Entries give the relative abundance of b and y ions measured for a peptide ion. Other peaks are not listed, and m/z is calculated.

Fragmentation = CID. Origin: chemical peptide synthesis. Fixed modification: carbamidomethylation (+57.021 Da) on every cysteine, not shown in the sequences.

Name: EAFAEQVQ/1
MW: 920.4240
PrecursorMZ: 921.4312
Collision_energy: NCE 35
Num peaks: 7
348.155 3 b3
374.203 3 y3
548.235 4 b5
574.283 4 y5
676.294 23 b6
721.352 7 y6
775.362 100 b7

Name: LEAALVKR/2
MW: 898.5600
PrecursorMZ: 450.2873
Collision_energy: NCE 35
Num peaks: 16
175.119 4 y1
243.134 18 b2
258.187 2 y4^2
293.705 1 y5^2
303.214 4 y2
314.171 5 b3
329.224 100 y6^2
385.208 8 b4
393.745 6 y7^2
402.282 8 y3
498.292 2 b5
515.366 10 y4
586.404 10 y5
597.361 2 b6
657.441 48 y6
786.483 2 y7

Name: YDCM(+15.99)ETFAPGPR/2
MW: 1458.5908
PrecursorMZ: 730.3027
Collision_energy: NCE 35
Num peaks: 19
272.172 2 y2
329.193 3 y3
426.246 100 y4
439.128 4 b3
497.283 55 y5
586.164 4 b4
591.258 38 y10^2
644.352 18 y6
648.771 3 y11^2
715.206 9 b5
745.399 20 y7
816.254 7 b6
874.442 14 y8
963.322 21 b7
1021.477 9 y9
1034.359 48 b8
1131.412 2 b9
1181.508 2 y10
1188.434 2 b10

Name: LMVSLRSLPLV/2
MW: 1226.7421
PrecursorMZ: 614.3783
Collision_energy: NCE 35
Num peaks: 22
231.170 2 y2
245.132 4 b2
328.223 45 y3
344.200 2 b3
431.232 1 b4
441.307 3 y4
442.782 2 y8^2
450.770 2 b8^2
492.316 4 y9^2
499.297 8 b9^2
528.339 2 y5
544.316 2 b5
555.839 16 b10^2
557.836 15 y10^2
684.440 4 y6
700.417 3 b6
787.449 3 b7
797.524 2 y7
884.556 8 y8
900.534 100 b8
983.625 12 y9
1110.670 2 b10

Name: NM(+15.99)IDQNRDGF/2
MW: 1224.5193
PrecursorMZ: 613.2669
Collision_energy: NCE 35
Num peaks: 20
223.108 4 y2
262.086 53 b2
338.135 7 y3
375.170 22 b3
426.186 1 y7^2
444.703 7 b7^2
482.728 2 y8^2
490.197 22 b4
494.236 22 y4
502.217 30 b8^2
530.727 19 b9^2
556.245 17 y9^2
608.279 11 y5
732.298 7 b6
736.337 31 y6
851.364 100 y7
888.399 18 b7
964.448 100 y8
1003.426 4 b8
1060.448 3 b9

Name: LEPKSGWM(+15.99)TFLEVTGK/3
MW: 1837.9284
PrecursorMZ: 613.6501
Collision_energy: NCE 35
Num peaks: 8
243.134 9 b2
533.293 10 y5
597.287 3 b10^2
646.377 4 y6
793.445 1 y7
798.908 100 y14^2
818.408 1 b14^2
894.493 2 y8

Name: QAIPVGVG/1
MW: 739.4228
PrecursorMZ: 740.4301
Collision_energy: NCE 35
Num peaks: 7
313.187 2 b3
410.240 2 b4
428.250 100 y5
509.308 6 b5
541.334 7 y6
566.330 5 b6
665.398 48 b7

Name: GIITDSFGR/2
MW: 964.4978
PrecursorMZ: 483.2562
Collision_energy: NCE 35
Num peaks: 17
171.113 14 b2
175.119 2 y1
232.140 5 y2
233.624 1 y4^2
284.197 27 b3
379.209 7 y3
385.245 20 b4
398.203 81 y7^2
454.745 9 y8^2
466.241 17 y4
500.271 8 b5
581.268 38 y5
587.304 5 b6
682.315 100 y6
734.372 7 b7
791.393 5 b8
795.400 61 y7

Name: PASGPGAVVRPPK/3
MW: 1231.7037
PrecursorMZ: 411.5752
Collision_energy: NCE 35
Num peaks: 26
147.113 2 y1
169.097 15 b2
171.113 2 y3^2
244.166 2 y2
249.163 1 y4^2
256.129 5 b3
298.698 13 y5^2
313.151 4 b4
341.218 14 y3
348.232 19 y6^2
383.750 9 y7^2
446.754 21 b10^2
460.787 21 y9^2
467.225 8 b6
489.298 17 y10^2
495.280 7 b11^2
497.319 26 y4
532.814 100 y11^2
538.262 25 b7
543.806 7 b12^2
568.333 46 y12^2
596.388 41 y5
637.330 12 b8
695.456 10 y6
766.493 1 y7
823.515 1 y8

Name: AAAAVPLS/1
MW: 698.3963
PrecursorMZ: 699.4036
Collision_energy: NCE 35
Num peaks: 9
214.119 5 b3
285.156 21 b4
316.187 50 y3
384.224 100 b5
415.255 4 y4
481.277 2 b6
486.292 1 y5
557.329 2 y6
594.361 21 b7

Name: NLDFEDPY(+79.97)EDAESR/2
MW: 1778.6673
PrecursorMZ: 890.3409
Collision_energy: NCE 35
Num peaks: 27
262.151 2 y2
343.161 12 b3
391.194 4 y3
462.231 7 y4
490.230 8 b4
523.695 9 y8^2
577.258 6 y5
581.208 2 y9^2
619.272 26 b5
645.730 9 y10^2
706.300 10 y6
719.264 9 y11^2
734.299 45 b6
776.777 36 y12^2
831.352 12 b7
833.319 14 y13^2
949.330 3 y7
1046.383 100 y8
1074.382 3 b8
1161.410 94 y9
1203.424 7 b9
1290.452 17 y10
1318.451 3 b10
1389.488 2 b11
1437.521 13 y11
1518.531 5 b12
1552.547 16 y12